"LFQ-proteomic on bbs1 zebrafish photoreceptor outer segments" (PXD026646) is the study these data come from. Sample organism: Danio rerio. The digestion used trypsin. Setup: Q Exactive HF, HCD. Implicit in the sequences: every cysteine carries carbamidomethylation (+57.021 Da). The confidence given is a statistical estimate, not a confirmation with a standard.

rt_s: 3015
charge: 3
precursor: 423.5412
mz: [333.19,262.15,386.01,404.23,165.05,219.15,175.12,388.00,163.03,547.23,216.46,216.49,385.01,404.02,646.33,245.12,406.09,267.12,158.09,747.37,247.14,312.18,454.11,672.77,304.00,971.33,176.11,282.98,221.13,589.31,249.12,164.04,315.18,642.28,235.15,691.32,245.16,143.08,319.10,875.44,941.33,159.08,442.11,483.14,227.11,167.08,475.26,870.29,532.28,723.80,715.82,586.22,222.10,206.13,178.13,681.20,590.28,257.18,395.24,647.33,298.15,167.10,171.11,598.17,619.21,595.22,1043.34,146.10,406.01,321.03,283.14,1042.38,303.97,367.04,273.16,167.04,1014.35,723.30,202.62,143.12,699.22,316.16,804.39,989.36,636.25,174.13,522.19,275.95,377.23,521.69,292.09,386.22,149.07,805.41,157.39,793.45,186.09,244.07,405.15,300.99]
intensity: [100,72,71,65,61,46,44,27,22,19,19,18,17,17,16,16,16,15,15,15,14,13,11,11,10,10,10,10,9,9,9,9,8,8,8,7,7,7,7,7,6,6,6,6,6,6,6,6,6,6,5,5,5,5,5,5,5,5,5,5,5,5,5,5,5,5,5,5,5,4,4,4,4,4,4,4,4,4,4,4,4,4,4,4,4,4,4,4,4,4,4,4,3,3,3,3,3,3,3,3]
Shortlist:
* FTSWTGGGAAASR 90%
Modifications: none
Calculated mass: 1267.5945 Da
Precursor mass error: +5.7 ppm
Explained intensity: 35%
Bond coverage: 10 of 12
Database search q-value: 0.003
Organism: Achromobacter lyticus
Neutral mass: 1267.602 Da
Assigned peaks:
mz,ion
333.19,y(3)
262.15,y(2)
404.23,y(4)
175.12,y(1)
646.33,y(8)
245.12,y(2)-NH3
158.09,y(1)-NH3
747.37,y(9)
221.13,a(2)
589.31,y(7)
249.12,b(2)
315.18,y(3)-H2O
475.26,y(5)
532.28,y(6)
167.10,y(3)++
202.62,y(4)++
316.16,y(3)-NH3
386.22,y(4)-H2O